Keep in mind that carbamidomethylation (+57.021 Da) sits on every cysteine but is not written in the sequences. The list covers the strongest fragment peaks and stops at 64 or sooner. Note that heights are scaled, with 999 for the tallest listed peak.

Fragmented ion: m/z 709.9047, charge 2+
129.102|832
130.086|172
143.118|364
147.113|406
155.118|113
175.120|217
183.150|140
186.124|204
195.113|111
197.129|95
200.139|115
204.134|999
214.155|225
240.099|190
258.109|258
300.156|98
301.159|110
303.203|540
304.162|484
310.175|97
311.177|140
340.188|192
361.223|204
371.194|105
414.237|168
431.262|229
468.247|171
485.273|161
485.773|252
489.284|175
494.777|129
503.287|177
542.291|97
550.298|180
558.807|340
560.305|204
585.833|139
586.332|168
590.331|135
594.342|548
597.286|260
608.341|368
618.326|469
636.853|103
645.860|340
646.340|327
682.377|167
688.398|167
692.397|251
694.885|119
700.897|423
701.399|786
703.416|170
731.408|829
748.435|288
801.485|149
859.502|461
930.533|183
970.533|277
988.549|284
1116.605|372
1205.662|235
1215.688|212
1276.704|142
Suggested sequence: K[Methyl]AFQELKEQVGK
Match confidence: highly likely
Mods: methylation on K1 | Precursor mass error: +1.4 ppm | Intensity explained: 68% | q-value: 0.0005 | Neutral mass: 1417.795 Da
Peaks accounted for:
| m/z | ion |
|---|---|
| 204.134 | y2 |
| 129.102 | y1-H2O |
| 731.408 | b6 |
| 701.399 | parent-NH3(2+) |
| 303.203 | y3 |
| 618.326 | b5 |
| 859.502 | b7 |
| 700.897 | parent-H2O(2+) |
| 147.113 | y1 |
| 1116.605 | b9 |
| 608.341 | b10(2+) |
| 558.807 | b9(2+) |
| 988.549 | b8 |
| 970.533 | b8-H2O |
| 258.109 | QE internal |
| 485.773 | b8-H2O(2+) |
| 1205.662 | y10 |
| 431.262 | y4 |
| 214.155 | b2 |
| 186.124 | y2-H2O |
| 560.305 | y5 |
| 361.223 | b3 |
| 240.099 | QE-H2O internal |
| 930.533 | y8 |
| 550.298 | b9-NH3(2+) |
| 489.284 | b4 |
| 130.086 | y1-NH3 |
| 703.416 | a6 |
| 414.237 | y4-NH3 |
| 688.398 | y6 |
| 485.273 | KEQV internal |
| 801.485 | y7 |
| 590.331 | a5 |
| 494.777 | b8(2+) |
| 371.194 | QEL internal |
| 636.853 | b11(2+) |
| 542.291 | y5-H2O |
| 197.129 | b2-NH3 |

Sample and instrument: Conditions of this sample: organism: Metallosphaera javensis; material: whole cells; treatment: none (host monoculture). Proteins were proteolysed with trypsin. Mass spectrometer Orbitrap Exploris 480, fragmentation HCD.